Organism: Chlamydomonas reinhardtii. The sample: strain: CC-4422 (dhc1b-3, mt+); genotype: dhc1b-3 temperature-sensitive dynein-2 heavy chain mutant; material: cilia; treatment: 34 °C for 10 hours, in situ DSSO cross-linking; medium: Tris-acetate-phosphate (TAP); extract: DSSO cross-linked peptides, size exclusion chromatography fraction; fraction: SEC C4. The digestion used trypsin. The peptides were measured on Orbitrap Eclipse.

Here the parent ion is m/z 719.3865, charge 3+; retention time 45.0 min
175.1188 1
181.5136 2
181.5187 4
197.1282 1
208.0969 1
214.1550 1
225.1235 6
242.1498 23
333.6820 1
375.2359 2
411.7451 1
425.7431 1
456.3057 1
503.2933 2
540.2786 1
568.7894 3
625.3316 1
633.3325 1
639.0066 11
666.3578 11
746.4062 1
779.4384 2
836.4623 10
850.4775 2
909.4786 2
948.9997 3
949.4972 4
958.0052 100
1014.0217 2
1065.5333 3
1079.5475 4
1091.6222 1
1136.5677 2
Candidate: LQPGIRESPLNDGIYQSIR
Confidence: 99%
PTMs: none
Monoisotopic mass: 2155.1386 Da
Precursor mass error: -0.4 ppm
Explained intensity: 86%
Cleavages seen: 9 of 18
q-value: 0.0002
Source protein: Trichohyalin-plectin-homology domain-containing protein (CHLRE_14g629200v5, A8IUX7)
Taxon: Chlamydomonas reinhardtii
Order not fixed by the main ion series: L1-Q2, G4-L10, N11-D12, S17-I18
Identified fragments:
175.1188 1 y1
181.5136 2 ?
181.5187 4 ?
197.1282 1 ?
208.0969 1 ?
214.1550 1 a2
225.1235 6 b2-17
242.1498 23 b2
333.6820 1 y5(2+)
375.2359 2 y3
411.7451 1 ?
425.7431 1 ?
456.3057 1 ?
503.2933 2 y4
540.2786 1 ?
568.7894 3 ?
625.3316 1 ?
633.3325 1 ?
639.0066 11 y17(3+)
666.3578 11 y5
746.4062 1 ?
779.4384 2 y6
836.4623 10 y7
850.4775 2 ?
909.4786 2 y16(2+)
948.9997 3 y17-18(2+)
949.4972 4 y17-17(2+)
958.0052 100 y17(2+)
1014.0217 2 ?
1065.5333 3 y9
1079.5475 4 ?
1091.6222 1 b10
1136.5677 2 ?